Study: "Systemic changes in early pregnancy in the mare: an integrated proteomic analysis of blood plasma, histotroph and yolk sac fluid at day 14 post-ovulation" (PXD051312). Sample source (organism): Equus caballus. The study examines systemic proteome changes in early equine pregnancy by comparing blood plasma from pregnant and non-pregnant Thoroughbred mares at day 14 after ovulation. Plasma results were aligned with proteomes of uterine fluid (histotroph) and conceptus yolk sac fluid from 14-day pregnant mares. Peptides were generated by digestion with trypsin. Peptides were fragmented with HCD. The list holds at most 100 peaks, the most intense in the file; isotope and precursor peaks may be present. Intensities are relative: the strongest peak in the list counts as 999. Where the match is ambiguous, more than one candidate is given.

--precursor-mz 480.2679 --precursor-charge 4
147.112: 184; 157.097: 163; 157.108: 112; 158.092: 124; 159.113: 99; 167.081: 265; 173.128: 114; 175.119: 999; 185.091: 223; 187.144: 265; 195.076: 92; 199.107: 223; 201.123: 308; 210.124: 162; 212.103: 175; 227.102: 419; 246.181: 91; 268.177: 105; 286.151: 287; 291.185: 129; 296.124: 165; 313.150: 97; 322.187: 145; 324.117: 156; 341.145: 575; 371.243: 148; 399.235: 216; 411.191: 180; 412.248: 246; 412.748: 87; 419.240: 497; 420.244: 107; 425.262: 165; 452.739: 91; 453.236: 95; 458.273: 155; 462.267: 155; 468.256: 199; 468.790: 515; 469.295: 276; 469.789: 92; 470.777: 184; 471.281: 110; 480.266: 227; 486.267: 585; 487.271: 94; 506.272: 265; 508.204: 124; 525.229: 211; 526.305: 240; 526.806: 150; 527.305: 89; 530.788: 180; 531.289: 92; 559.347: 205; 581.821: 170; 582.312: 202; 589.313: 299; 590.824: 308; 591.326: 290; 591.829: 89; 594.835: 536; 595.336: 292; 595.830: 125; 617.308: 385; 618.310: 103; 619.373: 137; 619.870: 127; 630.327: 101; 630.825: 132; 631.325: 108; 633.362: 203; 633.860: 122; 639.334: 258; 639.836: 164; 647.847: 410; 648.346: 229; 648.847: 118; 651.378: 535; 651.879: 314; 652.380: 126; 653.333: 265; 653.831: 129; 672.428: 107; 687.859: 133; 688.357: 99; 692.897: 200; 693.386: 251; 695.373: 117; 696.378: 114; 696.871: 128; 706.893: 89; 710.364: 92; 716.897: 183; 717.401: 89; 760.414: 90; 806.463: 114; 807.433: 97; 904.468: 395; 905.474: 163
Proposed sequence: REISMLKRPPGFSPFR
Est. probability: 99%
Modified residues: none
Share of listed intensity explained: 43%
Protein's organism: Equus caballus
Residues whose order the peaks leave open: R1-E2
Ions assigned: 157.108 y1-18; 158.092 y1-17; 175.119 y1; 210.124 y3^2+; 286.151 b2; 322.187 y2; 371.243 a3; 399.235 b3; 419.240 y3; 420.244 y3 13C; 452.739 y8^2+; 458.273 a4; 468.256 b4-18; 480.266 prec^4+; 486.267 b4; 487.271 b4 13C; 506.272 y4; 530.788 y9^2+; 531.289 y9^2+ 13C; 589.313 a5; 594.835 y10^2+; 595.336 y10^2+ 13C; 617.308 b5; 618.310 b5 13C; 633.362 b11^2+; 633.860 b11^2+ 13C; 651.378 y11^2+; 651.879 y11^2+ 13C; 652.380 y11^2+ 13C2; 706.893 b12^2+; 710.364 y6; 716.897 y12^2+; 717.401 y12^2+ 13C; 760.414 y13^2+; 904.468 y8; 905.474 y8 13C